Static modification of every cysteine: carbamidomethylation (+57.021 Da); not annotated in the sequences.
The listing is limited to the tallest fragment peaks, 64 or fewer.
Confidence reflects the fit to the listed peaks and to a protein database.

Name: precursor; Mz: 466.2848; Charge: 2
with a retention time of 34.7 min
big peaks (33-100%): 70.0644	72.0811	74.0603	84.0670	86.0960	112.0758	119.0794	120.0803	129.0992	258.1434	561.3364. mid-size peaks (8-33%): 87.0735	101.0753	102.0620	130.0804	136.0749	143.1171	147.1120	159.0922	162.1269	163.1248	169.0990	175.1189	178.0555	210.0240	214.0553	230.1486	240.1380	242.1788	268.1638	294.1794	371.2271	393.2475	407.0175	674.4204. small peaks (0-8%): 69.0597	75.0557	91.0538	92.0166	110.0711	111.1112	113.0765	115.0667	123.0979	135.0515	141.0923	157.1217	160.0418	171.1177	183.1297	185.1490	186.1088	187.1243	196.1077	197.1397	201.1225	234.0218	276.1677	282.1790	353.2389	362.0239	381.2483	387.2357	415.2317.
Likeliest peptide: TK[+27.9949]IPAVFK
Estimated probability: 0.70
Lower-ranked matches: [+27.9949]-TKIPAVFK (0.15)
The peaks do not settle the modification site.
From protein: Beta-lactoglobulin (LGB, P02754); Location: 92-99; Organism: Bos taurus
Labelled peaks for the first candidate:
- 258.1434: b2
- 86.0960: immonium L/I
- 72.0811: immonium V
- 120.0803: immonium F
- 561.3364: y5
- 74.0603: a1
- 70.0644: immonium P
- 268.1638: int. PAV
- 294.1794: y2
- 147.1120: y1
- 674.4204: y6
- 371.2271: b3
- 393.2475: y3
- 230.1486: a2
- 415.2317: int. PAVF
- 276.1677: y2-18
- 282.1790: int. IPA
- 381.2483: int. IPAV

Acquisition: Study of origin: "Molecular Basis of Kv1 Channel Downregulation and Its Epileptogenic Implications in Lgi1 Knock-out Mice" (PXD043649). The sample is from Mus musculus. Sample conditions: extract: anti-Kv1.2 immunoprecipitate (CHAPS-solubilised). The peptides result from digestion with trypsin. MS used: Q Exactive.